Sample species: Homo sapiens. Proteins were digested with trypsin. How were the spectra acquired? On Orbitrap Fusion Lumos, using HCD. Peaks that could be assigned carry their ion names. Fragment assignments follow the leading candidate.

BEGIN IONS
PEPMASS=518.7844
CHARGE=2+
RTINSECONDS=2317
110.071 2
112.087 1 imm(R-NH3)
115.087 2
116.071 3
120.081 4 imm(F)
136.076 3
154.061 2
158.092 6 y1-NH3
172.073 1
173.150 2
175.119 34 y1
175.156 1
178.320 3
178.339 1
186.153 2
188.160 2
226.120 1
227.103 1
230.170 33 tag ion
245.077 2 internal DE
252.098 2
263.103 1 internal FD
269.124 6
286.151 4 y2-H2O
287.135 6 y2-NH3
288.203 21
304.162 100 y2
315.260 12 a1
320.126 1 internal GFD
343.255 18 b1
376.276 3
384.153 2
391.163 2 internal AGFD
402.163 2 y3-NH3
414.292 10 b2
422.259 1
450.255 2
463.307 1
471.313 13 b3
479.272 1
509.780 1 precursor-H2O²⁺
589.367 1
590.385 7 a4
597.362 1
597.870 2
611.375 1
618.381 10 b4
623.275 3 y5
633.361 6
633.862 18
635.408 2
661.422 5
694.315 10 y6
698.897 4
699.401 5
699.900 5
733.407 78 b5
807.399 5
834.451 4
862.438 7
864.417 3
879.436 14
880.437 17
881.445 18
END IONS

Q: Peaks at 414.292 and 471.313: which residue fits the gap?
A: Gap 57.021: glycine (G), residue mass 57.021.

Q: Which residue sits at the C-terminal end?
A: Arginine (R).

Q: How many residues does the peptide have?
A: The peptide is 7 residues long.

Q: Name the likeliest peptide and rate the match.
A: (+229.16)-IAGFDER - very strong

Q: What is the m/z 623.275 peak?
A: Ion y5 is the peak at m/z 623.275: the last 5 residues (GFDER), charge 1+.

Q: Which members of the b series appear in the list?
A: b1, b2, b3, b4 and b5.